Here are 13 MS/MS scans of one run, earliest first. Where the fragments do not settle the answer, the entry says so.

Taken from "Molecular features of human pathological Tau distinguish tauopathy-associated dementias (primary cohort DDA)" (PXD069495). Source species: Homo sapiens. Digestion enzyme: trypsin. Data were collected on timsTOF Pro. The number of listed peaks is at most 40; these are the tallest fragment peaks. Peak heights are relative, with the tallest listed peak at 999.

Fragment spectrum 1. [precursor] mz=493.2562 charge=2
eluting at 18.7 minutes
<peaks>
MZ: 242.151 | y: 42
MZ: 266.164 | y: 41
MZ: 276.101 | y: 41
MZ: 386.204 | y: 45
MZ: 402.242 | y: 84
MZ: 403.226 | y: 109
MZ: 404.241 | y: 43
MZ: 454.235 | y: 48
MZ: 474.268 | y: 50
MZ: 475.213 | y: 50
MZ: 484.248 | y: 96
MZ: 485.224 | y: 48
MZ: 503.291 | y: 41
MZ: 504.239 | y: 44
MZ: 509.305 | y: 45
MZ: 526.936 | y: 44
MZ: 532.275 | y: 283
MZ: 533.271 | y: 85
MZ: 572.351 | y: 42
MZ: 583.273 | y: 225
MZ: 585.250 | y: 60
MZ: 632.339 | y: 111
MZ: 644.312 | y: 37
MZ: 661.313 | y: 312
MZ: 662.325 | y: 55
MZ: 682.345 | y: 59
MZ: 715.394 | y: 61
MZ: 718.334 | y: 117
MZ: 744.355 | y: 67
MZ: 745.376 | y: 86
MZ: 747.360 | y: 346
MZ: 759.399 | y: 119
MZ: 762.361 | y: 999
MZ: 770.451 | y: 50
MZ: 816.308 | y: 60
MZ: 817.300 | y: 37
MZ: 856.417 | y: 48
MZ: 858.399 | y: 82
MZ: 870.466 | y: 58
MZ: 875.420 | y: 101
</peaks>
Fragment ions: 403.226 y3; 532.275 y4; 661.313 y5; 744.355 y6; 242.151 b2; 454.235 b4; 583.273 b5; 682.345 b6; 386.204 y3-17; 484.248 precursor-18^2
Match: QIT(-18.01)EEVER
Probability correct: 0.65
Lower-ranked matches: something else (0.35)

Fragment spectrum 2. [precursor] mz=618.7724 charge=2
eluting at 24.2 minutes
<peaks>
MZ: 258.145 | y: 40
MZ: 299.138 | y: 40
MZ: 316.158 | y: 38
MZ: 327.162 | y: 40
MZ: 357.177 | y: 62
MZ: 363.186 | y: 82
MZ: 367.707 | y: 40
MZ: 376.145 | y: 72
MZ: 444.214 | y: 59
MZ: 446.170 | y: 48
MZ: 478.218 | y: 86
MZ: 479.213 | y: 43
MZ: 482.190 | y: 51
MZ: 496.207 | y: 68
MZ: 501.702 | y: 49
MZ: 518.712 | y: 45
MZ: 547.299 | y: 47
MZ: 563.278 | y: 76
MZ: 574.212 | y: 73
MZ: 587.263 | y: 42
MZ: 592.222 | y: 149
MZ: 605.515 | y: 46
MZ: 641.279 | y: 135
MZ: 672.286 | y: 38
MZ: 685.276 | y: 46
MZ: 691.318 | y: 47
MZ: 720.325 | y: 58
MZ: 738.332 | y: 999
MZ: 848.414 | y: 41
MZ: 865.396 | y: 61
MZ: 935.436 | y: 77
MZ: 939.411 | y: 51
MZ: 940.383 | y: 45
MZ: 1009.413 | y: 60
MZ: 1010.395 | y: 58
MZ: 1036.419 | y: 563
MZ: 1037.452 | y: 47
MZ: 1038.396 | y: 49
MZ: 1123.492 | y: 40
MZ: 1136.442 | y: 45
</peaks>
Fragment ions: 363.186 y3; 478.218 y4; 641.279 y5; 738.332 y6; 939.411 y8; 1036.419 y9; 518.712 y9^2; 720.325 y6-18; 482.190 b5-17; 299.138 SNP internal; 592.222 PYDTD internal
Match: SID(-18.01)SNPYDTDK
Probability correct: 0.80
Lower-ranked matches: SIDS(-18.01)NPYDTDK (0.05)
Too few site-determining ions to place the modification firmly.

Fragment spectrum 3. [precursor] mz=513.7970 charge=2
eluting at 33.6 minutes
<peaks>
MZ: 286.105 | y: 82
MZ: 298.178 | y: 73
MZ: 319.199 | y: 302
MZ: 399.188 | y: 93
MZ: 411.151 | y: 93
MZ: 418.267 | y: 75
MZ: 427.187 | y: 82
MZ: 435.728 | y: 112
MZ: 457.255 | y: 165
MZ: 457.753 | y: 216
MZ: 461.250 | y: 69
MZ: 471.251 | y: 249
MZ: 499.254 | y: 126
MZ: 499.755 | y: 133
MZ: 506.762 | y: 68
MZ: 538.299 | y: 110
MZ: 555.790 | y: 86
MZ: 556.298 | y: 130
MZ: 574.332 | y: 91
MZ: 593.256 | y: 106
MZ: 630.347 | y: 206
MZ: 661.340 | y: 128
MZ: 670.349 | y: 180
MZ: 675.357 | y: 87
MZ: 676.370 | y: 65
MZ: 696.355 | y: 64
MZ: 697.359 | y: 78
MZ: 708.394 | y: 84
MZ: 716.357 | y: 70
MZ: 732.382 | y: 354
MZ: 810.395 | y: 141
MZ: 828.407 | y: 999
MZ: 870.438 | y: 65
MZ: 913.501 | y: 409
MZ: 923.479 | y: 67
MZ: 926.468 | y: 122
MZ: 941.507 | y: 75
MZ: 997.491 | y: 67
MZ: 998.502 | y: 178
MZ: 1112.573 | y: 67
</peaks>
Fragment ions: 319.199 y3; 418.267 y4; 630.347 y6; 913.501 y9; 457.255 y9^2; 708.394 b7; 696.355 y7-17; 286.105 ST(-18.01)D internal; 298.178 PVT internal; 399.188 LST(-18.01)D internal
Match: LLST(-18.01)DPVTAK
Probability correct: 0.25
Lower-ranked matches: LLS(-18.01)TDPVTAK (0.15); something else (0.60)
Too few site-determining ions to place the modification firmly.

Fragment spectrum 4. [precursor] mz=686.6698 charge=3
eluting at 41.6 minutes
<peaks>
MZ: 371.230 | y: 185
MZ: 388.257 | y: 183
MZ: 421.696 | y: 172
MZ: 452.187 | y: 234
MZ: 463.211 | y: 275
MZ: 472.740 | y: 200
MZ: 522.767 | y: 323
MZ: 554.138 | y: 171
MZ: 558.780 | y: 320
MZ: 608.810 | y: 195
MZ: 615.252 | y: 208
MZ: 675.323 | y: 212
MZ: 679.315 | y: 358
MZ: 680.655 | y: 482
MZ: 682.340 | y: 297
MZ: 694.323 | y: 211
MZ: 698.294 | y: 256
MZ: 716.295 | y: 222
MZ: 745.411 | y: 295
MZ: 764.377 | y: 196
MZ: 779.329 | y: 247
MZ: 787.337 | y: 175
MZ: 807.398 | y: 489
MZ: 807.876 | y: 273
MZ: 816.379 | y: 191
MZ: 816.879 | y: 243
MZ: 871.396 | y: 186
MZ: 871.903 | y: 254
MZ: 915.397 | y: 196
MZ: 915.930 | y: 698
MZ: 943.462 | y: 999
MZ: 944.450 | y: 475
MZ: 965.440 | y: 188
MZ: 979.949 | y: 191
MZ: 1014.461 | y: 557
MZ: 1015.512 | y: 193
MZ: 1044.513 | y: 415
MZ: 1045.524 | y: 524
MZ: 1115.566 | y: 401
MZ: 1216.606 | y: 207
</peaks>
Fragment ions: 388.257 y3; 745.411 y6; 943.462 y8; 1044.513 y9; 522.767 y9^2; 1115.566 y10; 1216.606 y11; 608.810 y11^2; 816.379 y14^2; 915.930 y16^2; 979.949 y17^2; 679.315 b6; 421.696 b7^2; 1014.461 b9; 779.329 b14^2; 371.230 y3-17; 807.876 y14-17^2; 871.396 y15-18^2; 871.903 y15-17^2; 463.211 b8-18^2; 680.655 precursor-18^3; 452.187 AQHD internal; 816.879 y14^2 M+1; 1045.524 y9 M+1
Match: VQAQHDYTATDT(-18.01)DELQLK
Probability correct: 0.50
Lower-ranked matches: VQAQHDYTATD(-18.01)TDELQLK (0.30); VQAQHDYTAT(-18.01)DTDELQLK (0.05); something else (0.15)
Too few site-determining ions to place the modification firmly.

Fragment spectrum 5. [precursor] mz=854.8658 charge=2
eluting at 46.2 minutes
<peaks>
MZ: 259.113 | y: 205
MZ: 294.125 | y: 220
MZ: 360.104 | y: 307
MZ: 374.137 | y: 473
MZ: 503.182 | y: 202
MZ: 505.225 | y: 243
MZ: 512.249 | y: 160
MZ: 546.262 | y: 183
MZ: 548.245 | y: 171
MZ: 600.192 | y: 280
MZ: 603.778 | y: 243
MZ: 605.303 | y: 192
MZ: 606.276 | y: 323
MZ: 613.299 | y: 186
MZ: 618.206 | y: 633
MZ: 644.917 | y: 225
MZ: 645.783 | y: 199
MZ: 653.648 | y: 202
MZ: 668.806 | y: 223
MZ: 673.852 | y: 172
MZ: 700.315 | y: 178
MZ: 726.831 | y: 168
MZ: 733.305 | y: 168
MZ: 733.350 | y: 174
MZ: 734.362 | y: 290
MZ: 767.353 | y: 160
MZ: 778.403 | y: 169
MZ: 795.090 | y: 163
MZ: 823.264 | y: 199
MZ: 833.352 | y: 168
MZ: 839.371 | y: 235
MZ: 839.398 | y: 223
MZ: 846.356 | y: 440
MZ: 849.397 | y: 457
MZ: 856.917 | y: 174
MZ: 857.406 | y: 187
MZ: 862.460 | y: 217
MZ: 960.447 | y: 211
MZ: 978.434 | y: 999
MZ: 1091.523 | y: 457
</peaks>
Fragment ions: 505.225 y4; 606.276 y5; 734.362 y6; 849.397 y7; 978.434 y8; 1091.523 y9; 546.262 y9^2; 603.778 y10^2; 374.137 b3; 503.182 b4; 618.206 b5; 600.192 b5-18; 846.356 precursor-17^2; 360.104 DED internal
Match: (-18.01)-EFDEDLEDKTENDK
Probability correct: 0.75
Lower-ranked matches: something else (0.25)

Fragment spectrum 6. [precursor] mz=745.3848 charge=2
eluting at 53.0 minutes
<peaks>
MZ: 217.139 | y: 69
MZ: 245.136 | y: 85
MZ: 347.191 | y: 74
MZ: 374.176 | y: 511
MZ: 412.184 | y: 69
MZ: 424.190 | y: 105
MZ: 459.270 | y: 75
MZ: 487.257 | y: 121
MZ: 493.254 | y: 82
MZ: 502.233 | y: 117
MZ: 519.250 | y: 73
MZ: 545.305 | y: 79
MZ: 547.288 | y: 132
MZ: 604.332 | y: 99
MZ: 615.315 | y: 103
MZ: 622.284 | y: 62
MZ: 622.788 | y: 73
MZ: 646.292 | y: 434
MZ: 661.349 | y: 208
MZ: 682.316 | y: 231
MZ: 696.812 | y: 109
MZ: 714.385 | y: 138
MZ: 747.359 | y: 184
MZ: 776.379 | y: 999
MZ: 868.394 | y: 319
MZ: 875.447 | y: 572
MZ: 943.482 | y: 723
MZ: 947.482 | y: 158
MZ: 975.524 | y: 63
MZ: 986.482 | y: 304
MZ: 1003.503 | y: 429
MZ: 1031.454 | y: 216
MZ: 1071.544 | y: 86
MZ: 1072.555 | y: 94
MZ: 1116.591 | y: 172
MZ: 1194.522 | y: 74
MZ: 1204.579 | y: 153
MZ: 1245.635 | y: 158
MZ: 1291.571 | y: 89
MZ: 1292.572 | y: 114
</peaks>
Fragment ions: 545.305 y4; 747.359 y6; 943.482 y8; 1071.544 y9; 547.288 b5; 1072.555 y9 M+1
Match: FASLQPVSN(+0.98)QIER
Probability correct: 0.70
Lower-ranked matches: something else (0.30)

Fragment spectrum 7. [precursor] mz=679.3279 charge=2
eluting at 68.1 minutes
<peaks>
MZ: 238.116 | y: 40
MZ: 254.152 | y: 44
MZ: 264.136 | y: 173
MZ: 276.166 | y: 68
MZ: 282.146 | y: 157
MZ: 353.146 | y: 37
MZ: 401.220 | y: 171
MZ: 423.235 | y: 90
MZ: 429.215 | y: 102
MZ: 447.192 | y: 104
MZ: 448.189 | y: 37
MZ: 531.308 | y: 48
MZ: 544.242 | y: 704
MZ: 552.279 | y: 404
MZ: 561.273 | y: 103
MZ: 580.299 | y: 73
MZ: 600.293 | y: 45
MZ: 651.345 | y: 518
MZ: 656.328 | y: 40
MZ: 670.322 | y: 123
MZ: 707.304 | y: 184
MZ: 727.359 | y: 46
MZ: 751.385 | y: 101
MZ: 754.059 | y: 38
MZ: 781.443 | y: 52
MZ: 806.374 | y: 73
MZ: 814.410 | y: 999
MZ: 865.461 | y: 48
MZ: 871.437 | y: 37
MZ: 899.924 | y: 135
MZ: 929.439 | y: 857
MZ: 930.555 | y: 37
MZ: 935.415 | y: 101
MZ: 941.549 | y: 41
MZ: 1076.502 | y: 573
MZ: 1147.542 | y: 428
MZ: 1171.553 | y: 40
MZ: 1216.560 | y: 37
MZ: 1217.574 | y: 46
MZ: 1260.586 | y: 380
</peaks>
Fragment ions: 276.166 y2; 423.235 y3; 552.279 y4; 651.345 y5; 814.410 y6; 544.242 b5; 707.304 b6; 806.374 b7; 935.415 b8; 670.322 precursor-18^2
Match: KGNFN(-17.03)YVEFTR
Probability correct: 0.20
Lower-ranked matches: KGN(-17.03)FNYVEFTR (0.15); something else (0.65)
Too few site-determining ions to place the modification firmly.

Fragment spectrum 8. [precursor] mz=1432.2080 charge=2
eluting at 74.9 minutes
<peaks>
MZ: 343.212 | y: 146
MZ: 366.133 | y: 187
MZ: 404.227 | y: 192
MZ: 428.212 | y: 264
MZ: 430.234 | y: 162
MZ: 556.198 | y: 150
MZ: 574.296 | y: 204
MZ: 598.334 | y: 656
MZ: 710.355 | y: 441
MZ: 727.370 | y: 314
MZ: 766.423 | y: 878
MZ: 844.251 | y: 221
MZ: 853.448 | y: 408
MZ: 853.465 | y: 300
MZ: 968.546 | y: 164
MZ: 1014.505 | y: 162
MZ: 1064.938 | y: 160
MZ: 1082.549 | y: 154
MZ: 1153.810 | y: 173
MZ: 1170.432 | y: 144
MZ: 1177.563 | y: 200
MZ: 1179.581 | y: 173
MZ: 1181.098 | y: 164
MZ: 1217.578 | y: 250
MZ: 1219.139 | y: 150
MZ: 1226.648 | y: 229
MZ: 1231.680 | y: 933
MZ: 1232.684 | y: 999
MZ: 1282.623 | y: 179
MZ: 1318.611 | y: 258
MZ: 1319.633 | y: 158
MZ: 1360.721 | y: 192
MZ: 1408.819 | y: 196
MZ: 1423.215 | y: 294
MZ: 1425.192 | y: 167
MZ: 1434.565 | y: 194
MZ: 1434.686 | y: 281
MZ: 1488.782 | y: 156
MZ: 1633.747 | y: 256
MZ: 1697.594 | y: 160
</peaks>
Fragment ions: 343.212 y3; 430.234 y4; 598.334 y6; 766.423 y8; 853.448 y9; 1231.680 y13; 1360.721 y14; 1488.782 y16; 428.212 b4; 727.370 b6; 1217.578 b12; 1318.611 b13; 710.355 b6-17; 1423.215 precursor-18^2; 1232.684 y13 M+1
Match: QDALWISTSSAGTGGAEPPALSPAPASPAR
Probability correct: 0.90
Modified residues: none
Calculated mass: 2862.4148 Da
Error: -4.7 ppm
Cleavages seen: 12 of 29

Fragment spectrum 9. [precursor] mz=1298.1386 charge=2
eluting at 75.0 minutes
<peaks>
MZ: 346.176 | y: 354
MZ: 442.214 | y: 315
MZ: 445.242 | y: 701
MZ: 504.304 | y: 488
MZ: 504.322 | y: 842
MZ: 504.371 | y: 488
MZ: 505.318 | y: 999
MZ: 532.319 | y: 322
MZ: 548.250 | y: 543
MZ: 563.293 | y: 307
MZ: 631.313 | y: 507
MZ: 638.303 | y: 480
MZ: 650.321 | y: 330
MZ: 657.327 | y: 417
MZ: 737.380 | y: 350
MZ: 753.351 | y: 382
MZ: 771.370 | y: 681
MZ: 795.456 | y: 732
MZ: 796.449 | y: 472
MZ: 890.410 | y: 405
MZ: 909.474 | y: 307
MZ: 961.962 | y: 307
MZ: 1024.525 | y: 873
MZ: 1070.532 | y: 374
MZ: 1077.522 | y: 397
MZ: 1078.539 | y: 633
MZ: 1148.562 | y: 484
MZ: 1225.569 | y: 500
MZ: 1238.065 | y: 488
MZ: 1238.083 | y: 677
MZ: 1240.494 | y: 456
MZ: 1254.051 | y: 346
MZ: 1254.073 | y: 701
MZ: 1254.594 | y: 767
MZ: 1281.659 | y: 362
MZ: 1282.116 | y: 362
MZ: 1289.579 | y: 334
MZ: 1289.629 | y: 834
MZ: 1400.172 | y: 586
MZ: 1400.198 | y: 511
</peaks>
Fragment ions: 504.322 y4; 795.456 y7; 1024.525 y9; 1281.659 y12; 1077.522 y19^2; 442.214 b4; 771.370 b7; 961.962 y17-17^2; 753.351 b7-18; 1289.629 precursor-17^2
Match: PTGWTLDQC(+71.04)IQTGVDNPGHPFIK
Probability correct: 0.90
Modified residues: propionamide on C9
Calculated mass: 2594.2588 Da
Error: +1.5 ppm
Cleavages seen: 6 of 22
Peptide ends: one end was not made by the enzyme

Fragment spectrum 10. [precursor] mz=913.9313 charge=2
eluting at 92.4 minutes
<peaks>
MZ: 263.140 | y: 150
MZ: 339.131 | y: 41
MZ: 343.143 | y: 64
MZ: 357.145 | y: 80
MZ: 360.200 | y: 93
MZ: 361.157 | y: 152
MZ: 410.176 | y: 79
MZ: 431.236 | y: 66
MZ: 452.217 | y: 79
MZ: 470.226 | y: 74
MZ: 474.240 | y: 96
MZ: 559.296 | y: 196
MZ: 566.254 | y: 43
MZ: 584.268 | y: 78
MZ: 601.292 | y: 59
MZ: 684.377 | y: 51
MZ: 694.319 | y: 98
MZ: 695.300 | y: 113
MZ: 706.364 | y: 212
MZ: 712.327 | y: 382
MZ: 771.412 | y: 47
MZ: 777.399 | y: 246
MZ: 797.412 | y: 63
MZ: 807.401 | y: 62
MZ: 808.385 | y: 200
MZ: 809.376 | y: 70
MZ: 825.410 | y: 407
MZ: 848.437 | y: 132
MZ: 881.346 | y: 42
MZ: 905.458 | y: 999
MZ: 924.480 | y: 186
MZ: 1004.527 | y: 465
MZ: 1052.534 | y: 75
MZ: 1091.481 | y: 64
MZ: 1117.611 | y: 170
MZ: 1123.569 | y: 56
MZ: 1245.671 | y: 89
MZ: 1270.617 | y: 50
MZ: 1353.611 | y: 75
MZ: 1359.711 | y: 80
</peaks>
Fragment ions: 263.140 y2; 410.176 y3; 1353.611 y11; 361.157 b3; 474.240 b4; 684.377 b6; 771.412 b7; 1270.617 b11; 343.143 b3-18; 1123.569 b10-18
Match: C(+71.04)SVLPLSQNQEFM(+15.99)PF
Probability correct: 0.90
Modified residues: propionamide on C1 and oxidation on M13
Calculated mass: 1825.8379 Da
Error: +5.6 ppm
Cleavages seen: 7 of 14
Peptide ends: one end was not made by the enzyme

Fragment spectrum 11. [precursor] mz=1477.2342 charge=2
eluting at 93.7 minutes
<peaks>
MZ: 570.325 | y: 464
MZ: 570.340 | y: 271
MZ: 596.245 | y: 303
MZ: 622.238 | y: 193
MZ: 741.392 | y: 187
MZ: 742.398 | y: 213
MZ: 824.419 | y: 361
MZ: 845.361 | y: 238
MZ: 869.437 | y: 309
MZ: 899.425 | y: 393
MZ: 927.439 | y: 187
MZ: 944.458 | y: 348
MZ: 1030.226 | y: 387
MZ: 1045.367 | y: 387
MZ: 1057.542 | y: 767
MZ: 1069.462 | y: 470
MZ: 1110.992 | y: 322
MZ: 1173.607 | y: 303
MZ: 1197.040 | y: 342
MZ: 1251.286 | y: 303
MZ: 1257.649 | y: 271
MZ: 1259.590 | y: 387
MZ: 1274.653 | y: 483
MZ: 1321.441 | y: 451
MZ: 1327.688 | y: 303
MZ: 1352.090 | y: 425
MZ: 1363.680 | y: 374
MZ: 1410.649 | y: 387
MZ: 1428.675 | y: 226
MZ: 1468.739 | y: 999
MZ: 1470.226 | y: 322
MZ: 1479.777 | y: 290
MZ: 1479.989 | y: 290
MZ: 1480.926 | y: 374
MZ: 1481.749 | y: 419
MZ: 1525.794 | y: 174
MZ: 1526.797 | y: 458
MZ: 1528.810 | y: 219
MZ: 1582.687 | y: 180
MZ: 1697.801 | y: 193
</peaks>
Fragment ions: 570.340 y5; 742.398 y7; 1057.542 y10; 1257.649 y12; 1526.797 y15; 869.437 b7; 1410.649 b12-17; 1468.739 precursor-17^2
Match: LDLWNLNNDTEVPTASISVEGN(+0.98)PALNR
Probability correct: 0.55
Lower-ranked matches: something else (0.45)

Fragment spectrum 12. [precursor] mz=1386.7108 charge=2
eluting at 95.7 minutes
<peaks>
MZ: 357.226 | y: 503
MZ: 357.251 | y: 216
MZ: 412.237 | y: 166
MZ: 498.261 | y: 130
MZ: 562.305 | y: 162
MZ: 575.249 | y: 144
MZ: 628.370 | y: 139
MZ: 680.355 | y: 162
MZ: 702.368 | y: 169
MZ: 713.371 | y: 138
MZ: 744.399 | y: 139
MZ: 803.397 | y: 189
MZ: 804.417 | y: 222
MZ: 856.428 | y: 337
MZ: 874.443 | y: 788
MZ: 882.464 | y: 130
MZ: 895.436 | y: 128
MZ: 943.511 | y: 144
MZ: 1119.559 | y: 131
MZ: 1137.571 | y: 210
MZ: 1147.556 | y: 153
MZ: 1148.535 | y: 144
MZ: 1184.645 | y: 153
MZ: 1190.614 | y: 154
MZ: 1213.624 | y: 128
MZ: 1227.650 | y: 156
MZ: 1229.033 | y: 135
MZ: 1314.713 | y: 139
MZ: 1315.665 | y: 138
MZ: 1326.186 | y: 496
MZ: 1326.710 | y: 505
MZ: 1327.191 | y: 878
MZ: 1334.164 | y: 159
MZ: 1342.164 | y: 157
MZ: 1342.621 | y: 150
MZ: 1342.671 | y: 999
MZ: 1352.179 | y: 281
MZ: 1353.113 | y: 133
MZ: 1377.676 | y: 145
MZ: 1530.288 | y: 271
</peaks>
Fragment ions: none
Match: unassigned

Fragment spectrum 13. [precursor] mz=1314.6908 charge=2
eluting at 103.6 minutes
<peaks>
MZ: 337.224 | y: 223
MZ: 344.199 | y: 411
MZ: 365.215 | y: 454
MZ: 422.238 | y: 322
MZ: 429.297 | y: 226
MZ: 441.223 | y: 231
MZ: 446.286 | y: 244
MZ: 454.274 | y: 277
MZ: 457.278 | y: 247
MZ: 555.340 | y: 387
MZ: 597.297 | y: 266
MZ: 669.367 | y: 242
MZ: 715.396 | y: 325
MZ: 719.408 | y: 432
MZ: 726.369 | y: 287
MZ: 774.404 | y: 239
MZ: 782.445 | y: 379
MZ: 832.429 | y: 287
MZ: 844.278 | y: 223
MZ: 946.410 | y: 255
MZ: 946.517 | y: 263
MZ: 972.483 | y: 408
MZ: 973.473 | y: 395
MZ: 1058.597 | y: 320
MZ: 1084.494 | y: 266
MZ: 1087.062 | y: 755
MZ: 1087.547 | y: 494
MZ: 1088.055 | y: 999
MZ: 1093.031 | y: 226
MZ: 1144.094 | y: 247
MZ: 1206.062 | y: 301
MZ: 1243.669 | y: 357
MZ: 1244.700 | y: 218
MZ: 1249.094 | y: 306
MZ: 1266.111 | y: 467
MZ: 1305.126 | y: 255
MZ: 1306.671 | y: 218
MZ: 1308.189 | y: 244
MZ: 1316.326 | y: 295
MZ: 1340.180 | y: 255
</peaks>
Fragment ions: 972.483 y7; 344.199 b3; 457.278 b4; 669.367 b6; 782.445 b7; 1058.597 b9; 1243.669 b11
Match: IMVIPDLYLNAGGVTVSYFEWLK
Probability correct: 0.65
Lower-ranked matches: something else (0.35)